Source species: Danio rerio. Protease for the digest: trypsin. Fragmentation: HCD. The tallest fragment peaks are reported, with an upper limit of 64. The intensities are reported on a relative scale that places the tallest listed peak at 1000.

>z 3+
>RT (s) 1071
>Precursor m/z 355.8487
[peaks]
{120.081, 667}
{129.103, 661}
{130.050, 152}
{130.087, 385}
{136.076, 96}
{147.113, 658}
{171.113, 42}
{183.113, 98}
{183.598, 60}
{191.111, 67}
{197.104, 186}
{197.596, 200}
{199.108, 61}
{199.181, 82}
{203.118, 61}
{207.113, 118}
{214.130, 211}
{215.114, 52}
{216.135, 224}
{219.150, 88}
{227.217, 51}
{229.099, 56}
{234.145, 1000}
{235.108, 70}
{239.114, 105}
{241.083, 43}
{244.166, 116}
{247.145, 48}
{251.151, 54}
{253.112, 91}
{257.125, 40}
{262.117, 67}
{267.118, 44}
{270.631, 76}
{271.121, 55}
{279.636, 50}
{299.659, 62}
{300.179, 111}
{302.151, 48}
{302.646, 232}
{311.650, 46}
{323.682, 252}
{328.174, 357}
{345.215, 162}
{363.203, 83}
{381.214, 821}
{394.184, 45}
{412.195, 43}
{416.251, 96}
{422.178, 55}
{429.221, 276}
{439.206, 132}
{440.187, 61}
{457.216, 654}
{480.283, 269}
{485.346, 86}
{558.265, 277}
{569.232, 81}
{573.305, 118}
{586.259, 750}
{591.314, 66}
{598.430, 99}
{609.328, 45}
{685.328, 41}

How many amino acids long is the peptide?
It has 9 residues.

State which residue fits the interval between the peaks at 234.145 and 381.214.
The peaks are 147.069 apart, matching phenylalanine (F) with residue mass 147.068.

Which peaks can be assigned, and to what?
147.113 = y(1) +K, 234.145 = y(2) +S, 381.214 = y(3) +F, 191.111 = y(3)^2, 480.283 = y(4) +V, 609.328 = y(5) +E, 214.130 = b(2) +GR, 328.174 = b(3) +N, 457.216 = b(4) +E, 586.259 = b(5) +E, 685.328 = b(6) +V, 129.103 = y(1)-18, 130.087 = y(1)-17, 216.135 = y(2)-18, 363.203 = y(3)-18, 591.314 = y(5)-18, 197.104 = b(2)-17, 439.206 = b(4)-18, 440.187 = b(4)-17, 569.232 = b(5)-17, 300.179 = a(3), 429.221 = a(4), 558.265 = a(5), 207.113 = int(FS-28), 219.150 = int(VF-28), 235.108 = int(FS), 247.145 = int(VF), 120.081 = imm. F

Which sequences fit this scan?
GRNEEVFSK (99%)

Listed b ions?
b2, b3, b4, b5 and b6.

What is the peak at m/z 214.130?
For m/z 214.130, the assignment is b(2): the first 2 residues (GR), charge 1+.

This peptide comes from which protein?
Probable ATP-dependent RNA helicase DDX4 isoform X1 (ddx4, A0AC58GIH0), residues 286 to 294.